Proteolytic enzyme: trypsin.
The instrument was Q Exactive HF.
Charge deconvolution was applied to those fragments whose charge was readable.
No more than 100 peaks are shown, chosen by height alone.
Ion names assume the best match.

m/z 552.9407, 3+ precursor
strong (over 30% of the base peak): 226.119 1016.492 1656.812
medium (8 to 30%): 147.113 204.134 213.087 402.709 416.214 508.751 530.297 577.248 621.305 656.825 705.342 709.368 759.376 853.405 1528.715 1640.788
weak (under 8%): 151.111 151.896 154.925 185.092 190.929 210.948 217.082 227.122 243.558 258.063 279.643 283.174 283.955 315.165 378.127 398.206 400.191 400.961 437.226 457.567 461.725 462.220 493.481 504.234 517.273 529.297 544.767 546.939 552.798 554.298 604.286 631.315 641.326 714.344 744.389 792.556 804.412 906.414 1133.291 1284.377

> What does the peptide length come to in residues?
It has 15 residues.

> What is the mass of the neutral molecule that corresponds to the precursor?
Neutral mass: 1655.800 Da; formula: (m/z − 1.00728) × 3.

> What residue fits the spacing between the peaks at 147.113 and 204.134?
The match is glycine (G): gap 57.021, residue mass 57.021.

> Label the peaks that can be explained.
precursor+ at 1656.812; y9+ at 1016.492; internal-PQ at 226.119; y5+ at 577.248; y11++ at 621.305; y7++ at 402.709; b4+ at 416.214; b8+ at 853.405; y6+ at 705.342; y12++ at 656.825; y2+ at 204.134; y9++ at 508.751; y14+ at 1528.715; internal-PD at 213.087; y1+ at 147.113; y4+ at 462.220; b6+ at 641.326; y7+ at 804.412; internal-TD at 217.082; y13++ at 714.344; precursor-H2O+++ at 546.939; b4-H2O+ at 398.206; y3-H2O+ at 315.165; internal-PQ M+1 at 227.122; internal-PD-CO at 185.092

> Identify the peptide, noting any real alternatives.
KTDAPQPDVKDEEGK
Match probability: 0.99

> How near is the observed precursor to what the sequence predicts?
Referenced to the computed m/z of 552.9407, the error is 0.0 ppm.

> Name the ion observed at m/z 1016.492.
The peak at m/z 1016.492 is the ion y9+, which here means the last 9 residues (PDVKDEEGK), charge 1+.

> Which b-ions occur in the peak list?
b4, b6 and b8.

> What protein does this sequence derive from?
Calnexin (Canx, P35564), residues 517 to 531.